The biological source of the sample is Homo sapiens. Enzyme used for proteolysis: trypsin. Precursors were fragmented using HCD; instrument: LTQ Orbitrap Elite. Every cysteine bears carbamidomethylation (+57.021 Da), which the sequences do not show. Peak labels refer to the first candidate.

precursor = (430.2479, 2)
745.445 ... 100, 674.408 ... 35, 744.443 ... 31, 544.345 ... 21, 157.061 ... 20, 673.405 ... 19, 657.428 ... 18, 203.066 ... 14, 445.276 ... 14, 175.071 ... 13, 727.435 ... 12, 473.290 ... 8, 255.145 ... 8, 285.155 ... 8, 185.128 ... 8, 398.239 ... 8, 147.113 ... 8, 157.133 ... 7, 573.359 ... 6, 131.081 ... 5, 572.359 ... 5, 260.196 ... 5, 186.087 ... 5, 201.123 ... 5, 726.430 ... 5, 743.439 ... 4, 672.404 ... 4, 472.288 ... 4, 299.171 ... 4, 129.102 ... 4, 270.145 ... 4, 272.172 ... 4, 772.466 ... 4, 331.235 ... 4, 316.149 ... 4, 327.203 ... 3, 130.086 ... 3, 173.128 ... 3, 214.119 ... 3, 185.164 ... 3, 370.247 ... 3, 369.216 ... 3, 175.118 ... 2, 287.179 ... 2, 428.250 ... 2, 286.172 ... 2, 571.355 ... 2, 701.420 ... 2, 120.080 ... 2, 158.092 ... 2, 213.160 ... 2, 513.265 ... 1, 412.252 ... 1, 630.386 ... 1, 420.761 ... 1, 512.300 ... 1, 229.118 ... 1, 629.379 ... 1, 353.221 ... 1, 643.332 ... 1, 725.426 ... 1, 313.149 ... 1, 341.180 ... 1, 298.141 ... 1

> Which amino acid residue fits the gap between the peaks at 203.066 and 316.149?
The interval measures 113.083 and matches leucine or isoleucine (L/I), residue mass 113.084.

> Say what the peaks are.
129.102 is y_1-H2O, 130.086 is y_1-NH3, 147.113 is y_1, 175.071 is a_2, 203.066 is b_2, 260.196 is y_2, 285.155 is int VNA, 298.141 is b_3-H2O, 299.171 is int NAI, 316.149 is b_3, 327.203 is int LVN, 331.235 is y_3, 398.239 is int LVNA, 428.250 is y_4-NH3, 445.276 is y_4, 544.345 is y_5, 657.428 is y_6

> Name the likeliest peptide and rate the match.
SDLVNAIK 0.99

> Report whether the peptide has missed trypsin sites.
None were missed.

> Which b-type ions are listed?
b2 and b3.